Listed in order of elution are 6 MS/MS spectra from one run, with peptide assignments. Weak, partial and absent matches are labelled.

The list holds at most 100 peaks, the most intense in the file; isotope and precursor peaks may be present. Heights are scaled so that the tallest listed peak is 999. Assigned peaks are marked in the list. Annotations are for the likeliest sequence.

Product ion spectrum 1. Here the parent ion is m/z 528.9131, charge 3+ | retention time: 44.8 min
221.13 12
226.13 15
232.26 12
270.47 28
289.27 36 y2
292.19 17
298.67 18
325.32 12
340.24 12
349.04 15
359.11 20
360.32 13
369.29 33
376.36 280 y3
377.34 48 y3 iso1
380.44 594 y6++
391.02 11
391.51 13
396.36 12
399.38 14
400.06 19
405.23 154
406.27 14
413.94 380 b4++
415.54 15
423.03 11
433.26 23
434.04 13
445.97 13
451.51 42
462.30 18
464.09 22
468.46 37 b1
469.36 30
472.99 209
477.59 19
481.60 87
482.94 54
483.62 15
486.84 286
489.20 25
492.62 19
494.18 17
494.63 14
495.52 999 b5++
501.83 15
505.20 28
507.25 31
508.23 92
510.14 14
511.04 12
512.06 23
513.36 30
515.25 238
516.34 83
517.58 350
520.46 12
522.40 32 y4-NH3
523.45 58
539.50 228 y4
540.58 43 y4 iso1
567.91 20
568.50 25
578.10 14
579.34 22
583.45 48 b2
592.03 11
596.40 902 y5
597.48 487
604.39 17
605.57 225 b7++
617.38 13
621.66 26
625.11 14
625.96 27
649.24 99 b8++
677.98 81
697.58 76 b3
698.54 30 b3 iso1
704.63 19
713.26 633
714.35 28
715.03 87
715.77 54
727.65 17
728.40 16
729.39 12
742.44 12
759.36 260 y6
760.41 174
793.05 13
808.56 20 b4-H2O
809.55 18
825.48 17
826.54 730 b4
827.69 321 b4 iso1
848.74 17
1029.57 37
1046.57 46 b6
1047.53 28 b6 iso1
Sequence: (tmtpro)-YDNEYGYSNR
Confidence: 99%
PTMs: a TMTpro tag on the N-terminus; Precursor mass error: -0.1 ppm; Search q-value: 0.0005; Measured neutral mass: 1583.717 Da; Order not fixed by the main ion series: N9-R10

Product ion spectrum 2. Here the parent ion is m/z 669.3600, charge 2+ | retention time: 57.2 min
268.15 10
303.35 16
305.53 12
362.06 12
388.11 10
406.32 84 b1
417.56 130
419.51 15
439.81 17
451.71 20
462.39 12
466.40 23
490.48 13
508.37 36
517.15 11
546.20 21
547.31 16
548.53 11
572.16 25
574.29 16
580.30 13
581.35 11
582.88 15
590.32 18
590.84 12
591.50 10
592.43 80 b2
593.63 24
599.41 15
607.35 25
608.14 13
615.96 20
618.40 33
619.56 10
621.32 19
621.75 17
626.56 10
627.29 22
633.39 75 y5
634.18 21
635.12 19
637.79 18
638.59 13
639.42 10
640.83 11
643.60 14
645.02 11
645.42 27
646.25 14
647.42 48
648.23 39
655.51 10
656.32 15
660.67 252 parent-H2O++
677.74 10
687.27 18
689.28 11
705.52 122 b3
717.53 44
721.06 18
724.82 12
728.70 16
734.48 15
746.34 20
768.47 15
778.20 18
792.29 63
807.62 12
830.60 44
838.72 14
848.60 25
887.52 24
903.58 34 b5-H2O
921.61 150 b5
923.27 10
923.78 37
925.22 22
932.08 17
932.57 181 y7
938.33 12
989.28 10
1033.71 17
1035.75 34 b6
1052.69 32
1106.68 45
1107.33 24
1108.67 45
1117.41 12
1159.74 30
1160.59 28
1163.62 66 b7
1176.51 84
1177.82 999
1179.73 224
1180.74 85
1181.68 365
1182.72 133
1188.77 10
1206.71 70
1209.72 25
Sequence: (tmtpro)-TWLSENQR
Confidence: 99%
PTMs: a TMTpro tag on the N-terminus; Precursor mass error: -0.4 ppm; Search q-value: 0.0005; Measured neutral mass: 1336.705 Da; Order not fixed by the main ion series: S4-E5

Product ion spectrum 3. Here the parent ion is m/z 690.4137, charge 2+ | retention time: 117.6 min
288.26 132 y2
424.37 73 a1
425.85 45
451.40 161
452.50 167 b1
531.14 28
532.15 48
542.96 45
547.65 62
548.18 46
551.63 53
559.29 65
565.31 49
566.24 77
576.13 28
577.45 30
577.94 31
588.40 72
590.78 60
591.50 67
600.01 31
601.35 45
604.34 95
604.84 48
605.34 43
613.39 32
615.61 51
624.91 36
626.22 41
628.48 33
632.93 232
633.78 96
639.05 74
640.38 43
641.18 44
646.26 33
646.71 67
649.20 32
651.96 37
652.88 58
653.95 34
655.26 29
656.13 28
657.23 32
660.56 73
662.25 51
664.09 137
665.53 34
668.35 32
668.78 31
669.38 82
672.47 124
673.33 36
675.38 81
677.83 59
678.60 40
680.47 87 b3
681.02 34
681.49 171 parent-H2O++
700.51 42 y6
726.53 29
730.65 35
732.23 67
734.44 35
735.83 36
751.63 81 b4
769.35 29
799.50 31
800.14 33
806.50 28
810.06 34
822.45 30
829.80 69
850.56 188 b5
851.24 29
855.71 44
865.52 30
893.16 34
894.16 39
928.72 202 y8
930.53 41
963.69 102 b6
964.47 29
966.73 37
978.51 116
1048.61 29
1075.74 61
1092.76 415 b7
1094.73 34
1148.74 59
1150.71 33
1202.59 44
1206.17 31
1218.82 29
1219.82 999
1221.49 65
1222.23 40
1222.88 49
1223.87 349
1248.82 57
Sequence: (tmtpro)-FVEAVLELR
Confidence: 99%
PTMs: a TMTpro tag on the N-terminus; Precursor mass error: -1.2 ppm; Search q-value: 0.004; Measured neutral mass: 1378.813 Da; Order not fixed by the main ion series: V2-E3, L8-R9

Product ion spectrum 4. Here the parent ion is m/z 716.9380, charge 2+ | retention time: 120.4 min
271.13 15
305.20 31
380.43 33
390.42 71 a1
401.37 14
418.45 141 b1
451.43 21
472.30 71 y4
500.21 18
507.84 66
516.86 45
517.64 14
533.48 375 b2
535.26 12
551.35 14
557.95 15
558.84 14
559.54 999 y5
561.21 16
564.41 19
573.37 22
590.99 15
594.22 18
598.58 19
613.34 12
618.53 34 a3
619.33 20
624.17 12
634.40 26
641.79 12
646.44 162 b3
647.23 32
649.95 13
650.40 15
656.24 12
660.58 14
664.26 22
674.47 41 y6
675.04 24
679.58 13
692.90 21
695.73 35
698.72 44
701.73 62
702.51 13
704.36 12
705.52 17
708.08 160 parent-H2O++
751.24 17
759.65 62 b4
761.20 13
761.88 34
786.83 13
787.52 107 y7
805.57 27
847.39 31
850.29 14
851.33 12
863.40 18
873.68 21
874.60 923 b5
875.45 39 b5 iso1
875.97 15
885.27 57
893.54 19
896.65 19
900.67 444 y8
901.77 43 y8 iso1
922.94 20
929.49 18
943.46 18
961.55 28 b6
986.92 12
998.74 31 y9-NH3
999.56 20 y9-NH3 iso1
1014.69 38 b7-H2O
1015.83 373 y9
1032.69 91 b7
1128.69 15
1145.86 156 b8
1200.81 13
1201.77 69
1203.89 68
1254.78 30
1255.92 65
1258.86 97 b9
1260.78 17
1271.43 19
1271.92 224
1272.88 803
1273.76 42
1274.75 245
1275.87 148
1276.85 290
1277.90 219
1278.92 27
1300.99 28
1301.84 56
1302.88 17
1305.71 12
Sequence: (tmtpro)-IDILDSALLR
Confidence: 99%
PTMs: a TMTpro tag on the N-terminus; Precursor mass error: -0.5 ppm; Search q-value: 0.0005; Measured neutral mass: 1431.861 Da; Order not fixed by the main ion series: none

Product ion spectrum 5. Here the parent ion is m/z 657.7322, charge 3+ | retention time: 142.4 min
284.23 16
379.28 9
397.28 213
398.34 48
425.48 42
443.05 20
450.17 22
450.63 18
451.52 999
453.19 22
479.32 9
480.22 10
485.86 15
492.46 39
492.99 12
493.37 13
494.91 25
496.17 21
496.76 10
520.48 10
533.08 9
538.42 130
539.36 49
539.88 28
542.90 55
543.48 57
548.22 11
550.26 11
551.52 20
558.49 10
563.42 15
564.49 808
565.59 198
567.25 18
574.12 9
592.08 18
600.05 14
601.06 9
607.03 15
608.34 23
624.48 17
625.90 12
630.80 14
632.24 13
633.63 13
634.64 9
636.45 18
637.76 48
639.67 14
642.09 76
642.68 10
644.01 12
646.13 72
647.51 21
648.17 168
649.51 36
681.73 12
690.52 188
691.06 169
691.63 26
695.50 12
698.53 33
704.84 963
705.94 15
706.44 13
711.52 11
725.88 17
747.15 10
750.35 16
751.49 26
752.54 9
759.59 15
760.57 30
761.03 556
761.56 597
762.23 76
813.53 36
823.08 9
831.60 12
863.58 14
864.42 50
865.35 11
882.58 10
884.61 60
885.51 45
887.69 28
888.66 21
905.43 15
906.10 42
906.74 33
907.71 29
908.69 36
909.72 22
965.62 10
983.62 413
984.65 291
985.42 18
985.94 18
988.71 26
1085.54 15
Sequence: unknown
Measured neutral mass: 1970.175 Da

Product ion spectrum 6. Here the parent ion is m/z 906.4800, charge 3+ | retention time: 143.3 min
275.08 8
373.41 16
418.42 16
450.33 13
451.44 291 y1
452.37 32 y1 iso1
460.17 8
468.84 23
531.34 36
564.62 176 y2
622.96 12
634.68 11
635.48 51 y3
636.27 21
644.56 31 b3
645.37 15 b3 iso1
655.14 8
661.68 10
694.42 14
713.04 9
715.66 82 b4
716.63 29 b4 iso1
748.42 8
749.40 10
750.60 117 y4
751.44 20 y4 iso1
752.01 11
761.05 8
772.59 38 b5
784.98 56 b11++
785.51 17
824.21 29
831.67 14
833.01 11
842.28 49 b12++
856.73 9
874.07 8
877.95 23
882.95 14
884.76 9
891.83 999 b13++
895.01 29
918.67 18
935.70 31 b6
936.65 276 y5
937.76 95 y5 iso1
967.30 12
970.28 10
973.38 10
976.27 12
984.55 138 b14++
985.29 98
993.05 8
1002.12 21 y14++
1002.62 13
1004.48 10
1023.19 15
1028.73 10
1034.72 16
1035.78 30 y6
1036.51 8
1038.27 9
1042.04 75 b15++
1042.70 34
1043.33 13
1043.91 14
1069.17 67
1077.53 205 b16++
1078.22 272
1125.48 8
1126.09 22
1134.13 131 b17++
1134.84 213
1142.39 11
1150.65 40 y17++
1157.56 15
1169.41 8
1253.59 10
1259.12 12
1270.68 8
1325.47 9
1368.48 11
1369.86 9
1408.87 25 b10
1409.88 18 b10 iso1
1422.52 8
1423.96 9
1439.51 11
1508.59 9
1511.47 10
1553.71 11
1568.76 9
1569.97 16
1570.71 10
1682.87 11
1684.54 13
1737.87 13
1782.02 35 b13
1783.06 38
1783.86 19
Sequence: (tmtpro)-LLLAGYDD(-h2o)FNC(cam)NVWDALK(tmtpro)
Confidence: 45%
Also possible: (tmtpro)-LLLAGYD(-h2o)DFNC(cam)NVWDALK(tmtpro) (confidence 45%)
Same sequence; the site is what is uncertain.
Measured neutral mass: 2716.418 Da

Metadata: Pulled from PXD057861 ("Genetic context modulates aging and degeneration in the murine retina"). Sample species: Mus musculus. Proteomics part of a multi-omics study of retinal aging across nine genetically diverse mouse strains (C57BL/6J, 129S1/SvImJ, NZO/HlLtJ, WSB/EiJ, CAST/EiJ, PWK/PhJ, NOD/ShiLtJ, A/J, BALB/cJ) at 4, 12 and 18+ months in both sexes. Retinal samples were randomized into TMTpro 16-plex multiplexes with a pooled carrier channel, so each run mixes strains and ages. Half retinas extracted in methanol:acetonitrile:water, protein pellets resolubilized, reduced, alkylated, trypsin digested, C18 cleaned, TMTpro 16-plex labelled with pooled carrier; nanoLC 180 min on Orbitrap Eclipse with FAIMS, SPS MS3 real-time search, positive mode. For digestion, trypsin was used. The measurements used Orbitrap Eclipse as the mass spectrometer and CID for fragmentation. Expect fragment mass errors of up to 0.5 m/z.